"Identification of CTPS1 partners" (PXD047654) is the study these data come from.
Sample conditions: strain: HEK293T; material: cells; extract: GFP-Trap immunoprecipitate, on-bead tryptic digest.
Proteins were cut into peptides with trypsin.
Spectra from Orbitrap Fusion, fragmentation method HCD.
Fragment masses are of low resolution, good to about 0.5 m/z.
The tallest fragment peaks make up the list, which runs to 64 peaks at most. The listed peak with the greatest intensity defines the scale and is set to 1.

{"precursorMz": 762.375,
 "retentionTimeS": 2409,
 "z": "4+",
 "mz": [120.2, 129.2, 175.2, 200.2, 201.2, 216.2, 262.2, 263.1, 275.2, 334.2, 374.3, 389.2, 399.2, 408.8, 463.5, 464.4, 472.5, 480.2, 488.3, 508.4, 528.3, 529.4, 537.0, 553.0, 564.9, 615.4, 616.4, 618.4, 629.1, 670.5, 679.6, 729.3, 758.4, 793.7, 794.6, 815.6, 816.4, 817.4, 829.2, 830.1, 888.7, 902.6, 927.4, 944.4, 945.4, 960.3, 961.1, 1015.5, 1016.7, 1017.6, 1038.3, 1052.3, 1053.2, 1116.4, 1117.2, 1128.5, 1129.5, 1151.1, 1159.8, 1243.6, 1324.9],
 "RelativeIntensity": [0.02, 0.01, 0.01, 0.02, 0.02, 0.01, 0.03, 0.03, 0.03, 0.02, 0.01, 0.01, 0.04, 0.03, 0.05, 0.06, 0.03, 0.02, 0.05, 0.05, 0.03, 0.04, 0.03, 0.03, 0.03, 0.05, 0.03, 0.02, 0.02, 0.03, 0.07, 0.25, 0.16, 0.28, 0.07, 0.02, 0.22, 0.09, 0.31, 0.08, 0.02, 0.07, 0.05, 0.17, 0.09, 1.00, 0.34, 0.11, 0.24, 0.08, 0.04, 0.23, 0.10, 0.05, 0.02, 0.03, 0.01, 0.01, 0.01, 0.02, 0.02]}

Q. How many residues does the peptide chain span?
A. Peptide length = 26 residues.

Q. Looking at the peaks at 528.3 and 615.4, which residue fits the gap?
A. A difference of 87.1 is observed; it matches serine (S), residue mass 87.0.

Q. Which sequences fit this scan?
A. RFQELQRNPSTVEAFDLAQSNSEHSR (99%)

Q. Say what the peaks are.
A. b16(2+) at 960.3, b14(2+) at 829.2, b13(2+) at 793.7, y6 at 729.3, b17(2+) at 1016.7, b18(2+) at 1052.3, y7 at 816.4, y8 at 944.4, y9 at 1015.5, y7 13C at 817.4, y8 13C at 945.4, b11(2+) at 679.6, b15(2+) at 902.6, y8-NH3 at 927.4, b19(2+) at 1116.4, y9(2+) at 508.4, y5 at 615.4, y3 at 399.2, y2 at 262.2, b8(2+) at 537.0, y10(2+) at 564.9, y4 at 528.3, y10 at 1128.5, y7(2+) at 408.8, imm. F at 120.2, b10(2+) at 629.1, y1 at 175.2, a1 at 129.2, y10 13C at 1129.5

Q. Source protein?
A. Phosphoribosylformylglycinamidine synthase (PFAS, O15067), residues 206 to 231.

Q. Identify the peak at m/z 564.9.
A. m/z 564.9 is due to y10(2+), that is, the last 10 residues (LAQSNSEHSR), charge 2+.

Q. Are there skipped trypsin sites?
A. 2 skipped, after R1 and R7.

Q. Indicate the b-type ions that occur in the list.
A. b8, b10, b11, b13, b14, b15, b16, b17, b18 and b19.